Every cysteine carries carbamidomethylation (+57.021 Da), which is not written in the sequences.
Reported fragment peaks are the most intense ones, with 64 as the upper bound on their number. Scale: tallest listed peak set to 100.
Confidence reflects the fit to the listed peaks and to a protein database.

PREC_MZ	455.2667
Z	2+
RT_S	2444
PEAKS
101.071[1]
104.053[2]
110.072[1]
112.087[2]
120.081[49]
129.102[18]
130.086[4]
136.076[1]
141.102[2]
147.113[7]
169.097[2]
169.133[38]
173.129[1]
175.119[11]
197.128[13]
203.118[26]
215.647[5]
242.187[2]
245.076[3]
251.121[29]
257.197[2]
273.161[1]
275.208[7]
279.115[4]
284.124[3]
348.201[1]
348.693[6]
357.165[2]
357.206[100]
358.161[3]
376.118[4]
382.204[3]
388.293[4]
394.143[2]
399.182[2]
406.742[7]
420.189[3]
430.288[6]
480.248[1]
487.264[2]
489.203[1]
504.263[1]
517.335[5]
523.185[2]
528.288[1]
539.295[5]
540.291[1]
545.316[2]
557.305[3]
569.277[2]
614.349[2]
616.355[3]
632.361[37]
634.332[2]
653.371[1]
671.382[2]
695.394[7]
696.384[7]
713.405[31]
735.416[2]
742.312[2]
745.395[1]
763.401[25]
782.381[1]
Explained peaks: 175.119 y1 +R | 430.288 y3 +VR | 545.316 y4 +D | 273.161 y4++ | 616.355 y5 +A | 713.405 y6 +P | 357.206 y6++ | 406.742 y7++ +V | 197.128 b2 +PV | 480.248 b5 +PAD | 735.416 b7 +VR | 528.288 y4-NH3 | 695.394 y6-H2O | 696.384 y6-NH3 | 348.201 y6-H2O++ | 348.693 y6-NH3++ | 169.133 a2 | 141.102 int PA-CO | 169.097 int PA | 284.124 int PAD | 539.295 int PADVR | 112.087 imm. R-NH3
Possible sequences:
- PVPADVRR - 0.99
Elemental formula: C39H68N14O11; Mass error: -0.4 ppm; Bond coverage: 6 of 7; Precursor neutral mass: 908.519 Da; Specificity: one end was not made by the enzyme

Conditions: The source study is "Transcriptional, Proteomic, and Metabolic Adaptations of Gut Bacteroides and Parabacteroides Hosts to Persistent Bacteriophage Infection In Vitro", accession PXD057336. The proteins underwent trypsin digestion. Run on Orbitrap Exploris 480, fragmented with HCD.